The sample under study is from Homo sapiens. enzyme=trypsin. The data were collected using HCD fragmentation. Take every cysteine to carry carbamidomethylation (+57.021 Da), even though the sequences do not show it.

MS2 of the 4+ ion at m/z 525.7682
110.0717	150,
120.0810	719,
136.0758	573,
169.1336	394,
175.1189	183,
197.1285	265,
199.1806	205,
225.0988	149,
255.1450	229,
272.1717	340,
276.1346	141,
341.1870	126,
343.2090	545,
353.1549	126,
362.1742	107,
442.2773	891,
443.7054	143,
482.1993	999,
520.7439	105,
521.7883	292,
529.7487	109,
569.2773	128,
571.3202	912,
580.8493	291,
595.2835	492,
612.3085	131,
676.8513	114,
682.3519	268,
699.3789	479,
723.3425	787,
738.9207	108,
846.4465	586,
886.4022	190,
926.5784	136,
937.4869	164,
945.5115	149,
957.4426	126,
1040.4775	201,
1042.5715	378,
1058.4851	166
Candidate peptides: {"HSQELQYATPVFQEVAPR": "confident"}
Mods: none
Monoisotopic mass: 2099.0436 Da
Precursor error: +0.0 ppm
Explained intensity: 90%
Organism: Homo sapiens
Measured neutral mass: 2099.044 Da
Matched peaks:
ion	m/z
immonium H	110.0717
immonium F	120.0810
immonium Y	136.0758
internal PV-CO	169.1336
y1+	175.1189
internal PV	197.1285
b2+	225.0988
y2-NH3+	255.1450
y2+	272.1717
internal FQ	276.1346
y6-H2O++	341.1870
y3+	343.2090
b3+	353.1549
b6++	362.1742
y4+	442.2773
b7++	443.7054
b4+	482.1993
b9-H2O++	520.7439
y9++	521.7883
b9++	529.7487
y5+	571.3202
b5+	595.2835
y6-NH3+	682.3519
y6+	699.3789
b6+	723.3425
y7+	846.4465
b7+	886.4022
y8+	945.5115
b8+	957.4426
b9-H2O+	1040.4775
y9+	1042.5715
b9+	1058.4851